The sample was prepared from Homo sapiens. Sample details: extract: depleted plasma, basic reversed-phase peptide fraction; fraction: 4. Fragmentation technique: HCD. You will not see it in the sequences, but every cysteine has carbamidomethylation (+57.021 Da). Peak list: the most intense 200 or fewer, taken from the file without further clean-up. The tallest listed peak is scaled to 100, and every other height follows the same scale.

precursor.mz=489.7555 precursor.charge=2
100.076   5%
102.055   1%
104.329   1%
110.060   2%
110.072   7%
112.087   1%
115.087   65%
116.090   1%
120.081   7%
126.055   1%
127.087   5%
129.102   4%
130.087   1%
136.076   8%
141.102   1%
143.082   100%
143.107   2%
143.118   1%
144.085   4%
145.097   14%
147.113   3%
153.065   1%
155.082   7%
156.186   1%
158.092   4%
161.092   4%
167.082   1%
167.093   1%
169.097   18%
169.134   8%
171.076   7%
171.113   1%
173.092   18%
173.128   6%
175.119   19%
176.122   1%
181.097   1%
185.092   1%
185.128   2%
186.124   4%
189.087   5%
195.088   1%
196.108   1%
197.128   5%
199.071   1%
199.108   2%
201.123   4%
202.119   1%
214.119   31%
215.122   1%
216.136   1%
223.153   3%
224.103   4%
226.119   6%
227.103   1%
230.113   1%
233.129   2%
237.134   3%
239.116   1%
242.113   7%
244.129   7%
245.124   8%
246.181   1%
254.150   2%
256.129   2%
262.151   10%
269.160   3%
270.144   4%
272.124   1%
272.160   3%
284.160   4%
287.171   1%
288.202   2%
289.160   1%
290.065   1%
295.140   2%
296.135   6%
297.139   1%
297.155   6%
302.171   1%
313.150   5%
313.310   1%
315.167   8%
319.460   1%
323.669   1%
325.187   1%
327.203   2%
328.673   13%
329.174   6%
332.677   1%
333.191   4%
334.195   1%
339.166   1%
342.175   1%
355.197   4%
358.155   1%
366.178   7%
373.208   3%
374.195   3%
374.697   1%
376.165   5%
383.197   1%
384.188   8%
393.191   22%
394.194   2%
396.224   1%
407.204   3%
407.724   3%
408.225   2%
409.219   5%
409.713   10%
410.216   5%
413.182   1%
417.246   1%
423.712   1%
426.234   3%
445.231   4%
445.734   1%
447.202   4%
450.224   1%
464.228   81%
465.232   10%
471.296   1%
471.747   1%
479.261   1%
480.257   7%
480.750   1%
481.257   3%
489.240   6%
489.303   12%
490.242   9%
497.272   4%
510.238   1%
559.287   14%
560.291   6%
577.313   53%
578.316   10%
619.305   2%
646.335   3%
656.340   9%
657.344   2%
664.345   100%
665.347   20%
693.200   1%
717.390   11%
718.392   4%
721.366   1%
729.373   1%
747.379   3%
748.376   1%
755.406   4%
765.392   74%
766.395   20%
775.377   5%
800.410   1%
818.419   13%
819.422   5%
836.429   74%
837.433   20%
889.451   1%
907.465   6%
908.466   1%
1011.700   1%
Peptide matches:
1. AAATSIAMSR: 0.99
Modified residues: none; Formula: C39H71N13O14S; Theoretical neutral mass: 977.4964 Da; Precursor error: +0.0 ppm; Explained intensity: 75%; Backbone bonds with an ion: 9 of 9; Source protein: Alpha-2-antiplasmin (SERPINF2, P08697); Position in protein: 394-403; Taxon: Homo sapiens; Observed mass: 977.496 Da
Marked peaks:
y1 175.119
y2 262.151
y3 393.191
y4 464.228
y5 577.313
y5++ 289.160
y6 664.345
y6++ 332.677
y7 765.392
y7++ 383.197
y8 836.429
y9 907.465
b2 143.082
b3 214.119
b4 315.167
y1-NH3 158.092
y2-NH3 245.124
y3-NH3 376.165
y4-NH3 447.202
y6-H2O 646.335
y6-H2O++ 323.669
y7-H2O 747.379
y7-H2O++ 374.195
y8-H2O 818.419
y8-H2O++ 409.713
y9-H2O 889.451
y9-H2O++ 445.231
b3-H2O 196.108
b4-H2O 297.155
b5-H2O 384.188
b6-H2O 497.272
a2 115.087
a3 186.124
a4 287.171
precursor-H2O++ 480.750
internal AT-CO 145.097
internal AT-H2O 155.082
internal TS-CO 161.092
internal TS-H2O 171.076
internal AT 173.092
internal SI-CO 173.128
internal IA 185.128
internal TS 189.087
internal SI 201.123
internal AAT-H2O 226.119
internal AAT 244.129
internal SIA-H2O 254.150
internal SIA 272.160
internal TSI-H2O 284.160
internal TSI 302.171
internal ATSI 373.208
imm(R-NH3) 112.087
a2 M+1 116.090
b2 M+1 144.085
y1 M+1 176.122
b3 M+1 215.122
y7-H2O++ M+1 374.697
y3 M+1 394.194
y8-H2O++ M+1 410.216
y9-H2O++ M+1 445.734
y4 M+1 465.232
y5 M+1 578.316
y6 M+1 665.347
y7-H2O M+1 748.376
y7 M+1 766.395
y8-H2O M+1 819.422
y8 M+1 837.433
y9 M+1 908.466